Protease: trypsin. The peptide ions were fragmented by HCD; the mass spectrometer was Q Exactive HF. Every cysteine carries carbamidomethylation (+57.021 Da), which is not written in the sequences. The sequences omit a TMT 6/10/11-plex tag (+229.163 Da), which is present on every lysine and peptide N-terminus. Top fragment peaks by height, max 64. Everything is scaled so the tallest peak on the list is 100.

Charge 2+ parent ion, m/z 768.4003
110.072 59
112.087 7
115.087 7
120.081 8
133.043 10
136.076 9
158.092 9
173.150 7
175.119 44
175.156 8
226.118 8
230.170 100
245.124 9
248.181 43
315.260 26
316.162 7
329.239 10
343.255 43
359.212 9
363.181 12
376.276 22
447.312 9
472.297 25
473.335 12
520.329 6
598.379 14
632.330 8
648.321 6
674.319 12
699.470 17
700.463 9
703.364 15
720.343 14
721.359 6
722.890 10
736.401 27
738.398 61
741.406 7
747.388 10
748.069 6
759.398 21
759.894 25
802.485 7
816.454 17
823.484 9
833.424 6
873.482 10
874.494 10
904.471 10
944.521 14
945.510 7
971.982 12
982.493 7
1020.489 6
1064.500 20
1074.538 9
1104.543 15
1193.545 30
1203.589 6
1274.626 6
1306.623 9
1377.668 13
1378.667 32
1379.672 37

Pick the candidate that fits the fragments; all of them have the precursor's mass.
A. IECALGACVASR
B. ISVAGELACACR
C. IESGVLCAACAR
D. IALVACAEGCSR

Chosen: A (IECALGACVASR). Per candidate, the matched b and y ions number 16 for A, 3 for B, 5 for C and 4 for D.

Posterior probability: 99%
Interpreted peaks:
y1+ +R: 175.119
y7+: 720.343
y8+ +L: 833.424
y9+ +A: 904.471
y10+ +C: 1064.500
y11+ +E: 1193.545
b1+ +I: 343.255
b2+ +E: 472.297
b3+ +C: 632.330
b4+ +A: 703.364
b5+ +L: 816.454
b6+ +G: 873.482
b7+ +A: 944.521
b8+ +C: 1104.543
b9+ +V: 1203.589
b10+ +A: 1274.626
y1-NH3+: 158.092
y2-NH3+: 245.124
y3-NH3+: 316.162
a1+: 315.260
prec-H2O++: 759.398
prec-NH3++: 759.894
R-NH3 immonium: 112.087
C(cam) immonium: 133.043
cleaved tag: 230.170